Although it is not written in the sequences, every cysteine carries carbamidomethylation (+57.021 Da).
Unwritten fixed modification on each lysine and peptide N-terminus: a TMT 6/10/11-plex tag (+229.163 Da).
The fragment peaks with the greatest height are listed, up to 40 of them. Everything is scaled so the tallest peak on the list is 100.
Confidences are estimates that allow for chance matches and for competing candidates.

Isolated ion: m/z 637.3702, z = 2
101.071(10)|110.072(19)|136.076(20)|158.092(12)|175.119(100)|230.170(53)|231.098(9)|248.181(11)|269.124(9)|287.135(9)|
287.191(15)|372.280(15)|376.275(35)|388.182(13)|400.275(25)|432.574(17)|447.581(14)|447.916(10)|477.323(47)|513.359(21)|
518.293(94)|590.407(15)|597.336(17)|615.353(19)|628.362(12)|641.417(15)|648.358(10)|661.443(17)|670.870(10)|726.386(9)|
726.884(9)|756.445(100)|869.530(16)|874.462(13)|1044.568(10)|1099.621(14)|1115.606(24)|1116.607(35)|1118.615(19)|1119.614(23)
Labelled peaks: y1 at 175.119; y4 at 518.293; y7 at 874.462; b1 at 287.191; b2 at 400.275; b3 at 513.359; b4 at 641.417; b5 at 756.445; b6 at 869.530; b8 at 1099.621; y1-NH3 at 158.092; y2-NH3 at 287.135; y3-NH3 at 388.182; a2 at 372.280; precursor-H2O^2 at 628.362; internal TE at 231.098; imm(Q) at 101.071; whole tag at 230.170
Sequence: GILQDITER (prob. 99%)
Modifications: only the fixed ones
Precursor error: +1.4 ppm
Explained intensity: 58%
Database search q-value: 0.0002
Neutral mass: 1272.726 Da

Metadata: Species: Oceanidesulfovibrio marinus. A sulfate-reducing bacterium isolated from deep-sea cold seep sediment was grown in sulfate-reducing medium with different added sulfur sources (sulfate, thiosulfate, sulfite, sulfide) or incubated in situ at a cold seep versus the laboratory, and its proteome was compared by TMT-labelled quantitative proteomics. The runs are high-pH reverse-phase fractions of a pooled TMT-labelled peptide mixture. Recorded for this sample: run type: fraction series; strain: CS1; material: cells. Proteolytic enzyme: trypsin. Fragmentation: HCD; instrument: Q Exactive Plus.